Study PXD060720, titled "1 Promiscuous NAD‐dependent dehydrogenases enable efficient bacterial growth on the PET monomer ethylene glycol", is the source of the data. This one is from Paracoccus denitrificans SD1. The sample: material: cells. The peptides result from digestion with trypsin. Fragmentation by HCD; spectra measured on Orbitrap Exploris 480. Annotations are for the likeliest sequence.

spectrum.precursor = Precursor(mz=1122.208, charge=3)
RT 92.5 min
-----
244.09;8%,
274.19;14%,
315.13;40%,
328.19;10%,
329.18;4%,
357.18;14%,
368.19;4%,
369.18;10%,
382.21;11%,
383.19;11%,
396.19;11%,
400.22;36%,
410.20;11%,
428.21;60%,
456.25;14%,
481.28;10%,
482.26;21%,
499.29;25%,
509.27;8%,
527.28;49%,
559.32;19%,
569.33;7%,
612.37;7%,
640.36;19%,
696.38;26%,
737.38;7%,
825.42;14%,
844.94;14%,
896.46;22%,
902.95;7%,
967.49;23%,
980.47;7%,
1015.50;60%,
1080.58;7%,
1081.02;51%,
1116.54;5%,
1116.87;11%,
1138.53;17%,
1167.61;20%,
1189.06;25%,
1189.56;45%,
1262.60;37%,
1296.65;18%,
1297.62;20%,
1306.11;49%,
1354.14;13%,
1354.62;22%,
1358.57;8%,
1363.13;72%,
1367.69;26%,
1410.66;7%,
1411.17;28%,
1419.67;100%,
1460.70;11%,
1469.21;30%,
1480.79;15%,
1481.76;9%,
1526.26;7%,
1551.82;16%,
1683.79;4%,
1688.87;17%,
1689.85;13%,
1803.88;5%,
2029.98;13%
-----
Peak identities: internal GAD (244.09), y2 (274.19), b4 (315.13), internal DLV (328.19), internal GADL (357.18), a5 (400.22), b5-H2O (410.20), b5 (428.21), a6 (499.29), b6-H2O (509.27), b6 (527.28), y5 (559.32), a7 (612.37), b7 (640.36), y6 (696.38), b8-NH3 (737.38), y7 (825.42), y16 2+ (844.94), y8 (896.46), y9 (967.49), y19 2+ (1015.50), y10 (1080.58), y20 2+ (1081.02), parent-NH3 3+ (1116.54), parent-NH3 3+ 13C (1116.87), y21 2+ (1138.53), y11 (1167.61), y22 2+ (1189.06), y22 2+ 13C (1189.56), y23 2+ (1262.60), y12 (1296.65), y24 2+ (1306.11), y25-H2O 2+ (1354.14), y25-NH3 2+ (1354.62), y25 2+ (1363.13), y13 (1367.69), y26-H2O 2+ (1410.66), y26-NH3 2+ (1411.17), y26 2+ (1419.67), y27-NH3 2+ (1460.70), y27 2+ (1469.21), y14 (1480.79), y15 (1551.82), y16 (1688.87), y17 (1803.88), y19 (2029.98)
Assignment: AGADLVLNSFTDMPEDHALAESLAAEHGVEVR (99%)
Monoisotopic mass: 3363.6041 Da
Intensity explained: 87%
Bond coverage: 24 of 31
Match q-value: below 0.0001
Protein match: 3-hydroxybutyrate dehydrogenase (Pden_0932, A1B0J9)